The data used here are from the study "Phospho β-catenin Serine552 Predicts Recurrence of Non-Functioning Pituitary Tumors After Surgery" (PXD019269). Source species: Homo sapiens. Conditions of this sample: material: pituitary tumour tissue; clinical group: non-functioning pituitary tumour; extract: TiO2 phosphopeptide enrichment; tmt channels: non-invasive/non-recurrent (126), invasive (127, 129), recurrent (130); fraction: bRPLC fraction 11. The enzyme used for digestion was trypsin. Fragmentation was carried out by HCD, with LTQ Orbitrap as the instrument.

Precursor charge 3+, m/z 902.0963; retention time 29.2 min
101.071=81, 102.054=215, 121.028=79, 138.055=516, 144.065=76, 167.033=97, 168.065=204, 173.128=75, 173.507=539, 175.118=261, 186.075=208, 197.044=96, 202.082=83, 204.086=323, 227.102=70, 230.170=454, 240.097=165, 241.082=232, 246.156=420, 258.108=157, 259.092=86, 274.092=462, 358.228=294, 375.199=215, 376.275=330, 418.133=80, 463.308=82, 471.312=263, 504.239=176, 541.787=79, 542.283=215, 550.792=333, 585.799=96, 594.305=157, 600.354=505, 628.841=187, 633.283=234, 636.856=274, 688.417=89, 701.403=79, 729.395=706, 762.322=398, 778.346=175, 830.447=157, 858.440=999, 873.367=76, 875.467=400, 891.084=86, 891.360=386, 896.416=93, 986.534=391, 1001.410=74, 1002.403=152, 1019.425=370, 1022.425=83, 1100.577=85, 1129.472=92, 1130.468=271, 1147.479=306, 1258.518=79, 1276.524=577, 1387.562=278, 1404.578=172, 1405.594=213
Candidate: QLEEEK(+229.16)NSLQEQQEEEEEAR (0.75) or QELEEK(+229.16)NSLQEQQEEEEEAR (0.25)
Marked peaks (top candidate):
a1+ 101.07
imm(E) 102.05
y1+ 175.12
cleaved tag 230.17
y2+ 246.16
y3+ 375.20
y4+ 504.24
b7-H2O++ 541.79
b7-NH3++ 542.28
b7++ 550.79
b8-NH3++ 585.80
b8++ 594.31
y5+ 633.28
y6+ 762.32
y7-H2O+ 873.37
y7+ 891.36
precursor-NH3+++ 896.42
b6+ 986.53
y8-H2O+ 1001.41
y8-NH3+ 1002.40
y8+ 1019.43
b7+ 1100.58
y9-H2O+ 1129.47
y9-NH3+ 1130.47
y9+ 1147.48
y10-H2O+ 1258.52
y10+ 1276.52
y11-NH3+ 1387.56
y11+ 1404.58